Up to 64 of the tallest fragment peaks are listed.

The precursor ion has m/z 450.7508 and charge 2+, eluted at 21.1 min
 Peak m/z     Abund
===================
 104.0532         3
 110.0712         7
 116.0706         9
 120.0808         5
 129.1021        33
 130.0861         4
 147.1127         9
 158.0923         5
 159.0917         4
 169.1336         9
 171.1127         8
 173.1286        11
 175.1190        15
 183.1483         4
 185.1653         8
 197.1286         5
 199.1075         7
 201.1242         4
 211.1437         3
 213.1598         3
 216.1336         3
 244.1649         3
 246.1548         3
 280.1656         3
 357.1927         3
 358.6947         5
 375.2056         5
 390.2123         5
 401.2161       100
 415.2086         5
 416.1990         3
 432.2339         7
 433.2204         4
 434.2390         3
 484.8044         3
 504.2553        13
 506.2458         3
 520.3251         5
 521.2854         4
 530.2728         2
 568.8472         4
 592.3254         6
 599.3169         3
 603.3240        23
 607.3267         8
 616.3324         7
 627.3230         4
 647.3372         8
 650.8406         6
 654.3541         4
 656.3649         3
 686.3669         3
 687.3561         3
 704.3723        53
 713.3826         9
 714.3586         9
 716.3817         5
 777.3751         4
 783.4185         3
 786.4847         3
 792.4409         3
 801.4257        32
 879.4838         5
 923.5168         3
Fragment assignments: 129.1021 (y1-H2O), 130.0861 (y1-NH3), 147.1127 (y1), 159.0917 (imm(W)), 169.1336 (a2), 171.1127 (PT-CO internal), 173.1286 (TV-CO internal), 197.1286 (b2), 199.1075 (PT internal), 201.1242 (TV internal), 280.1656 (b3-H2O), 390.2123 (y3), 401.2161 (y7++), 504.2553 (y4), 603.3240 (y5), 686.3669 (y6-H2O), 704.3723 (y6), 783.4185 (y7-H2O), 801.4257 (y7)
Plausible peptides:
  VPTVNGWK	firm, 99%
Modifications: none | Theoretical neutral mass: 899.4865 Da | Precursor error: +0.6 ppm | Bonds covered: 6 of 7 | Source protein: Phosphoribosylformylglycinamidine synthase subunit PurL (purL, B2UP02) | Position in protein: 716-723 | Organism: Akkermansia muciniphila | Precursor neutral mass: 899.487 Da

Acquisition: Sample organism: Akkermansia muciniphila ATCC BAA-835. Protease for the digest: trypsin. Spectra from Orbitrap Exploris 480, fragmentation method HCD.